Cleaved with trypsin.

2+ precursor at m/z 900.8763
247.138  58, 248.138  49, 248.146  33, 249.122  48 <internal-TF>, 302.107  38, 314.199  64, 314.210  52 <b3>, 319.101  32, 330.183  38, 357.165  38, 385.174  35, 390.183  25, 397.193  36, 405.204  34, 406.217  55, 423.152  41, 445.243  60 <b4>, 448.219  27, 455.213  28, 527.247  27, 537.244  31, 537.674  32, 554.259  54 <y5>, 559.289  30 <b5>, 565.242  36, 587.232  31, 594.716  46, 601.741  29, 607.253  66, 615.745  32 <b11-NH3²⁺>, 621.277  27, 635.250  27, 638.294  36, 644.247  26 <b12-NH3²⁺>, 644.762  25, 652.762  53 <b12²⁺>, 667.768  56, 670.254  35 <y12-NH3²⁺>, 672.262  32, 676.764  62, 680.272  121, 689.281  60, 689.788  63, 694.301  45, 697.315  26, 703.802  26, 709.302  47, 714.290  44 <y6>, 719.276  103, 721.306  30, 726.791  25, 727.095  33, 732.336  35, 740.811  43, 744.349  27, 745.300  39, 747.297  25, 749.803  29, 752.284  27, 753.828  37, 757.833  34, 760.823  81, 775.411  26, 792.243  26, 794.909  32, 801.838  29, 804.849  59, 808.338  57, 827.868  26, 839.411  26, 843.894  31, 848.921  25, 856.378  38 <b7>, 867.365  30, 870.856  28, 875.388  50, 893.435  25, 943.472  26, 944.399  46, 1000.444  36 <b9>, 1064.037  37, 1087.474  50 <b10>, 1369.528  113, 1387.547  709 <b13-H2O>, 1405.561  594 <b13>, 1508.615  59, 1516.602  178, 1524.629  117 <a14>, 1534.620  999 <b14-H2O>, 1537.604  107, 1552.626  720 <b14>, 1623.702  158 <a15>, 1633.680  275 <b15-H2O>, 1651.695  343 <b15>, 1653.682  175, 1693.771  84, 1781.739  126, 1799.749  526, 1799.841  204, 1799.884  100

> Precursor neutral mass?
1799.738 Da [(m/z − 1.00728) × 2].

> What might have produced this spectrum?
TVLMNHC[+57.0215]SGSC[+57.0215]GTFVM
Confidence: very high, 99%
Other contenders: nothing close

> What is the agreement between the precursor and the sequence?
Against the calculated m/z of 900.8804, the error is -4.6 ppm.

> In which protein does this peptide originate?
Mucin-2 (MUC2, Q02817, Homo sapiens), residues 5202 to 5217.

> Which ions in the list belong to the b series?
b3, b4, b5, b7, b9, b10, b12, b13, b14 and b15.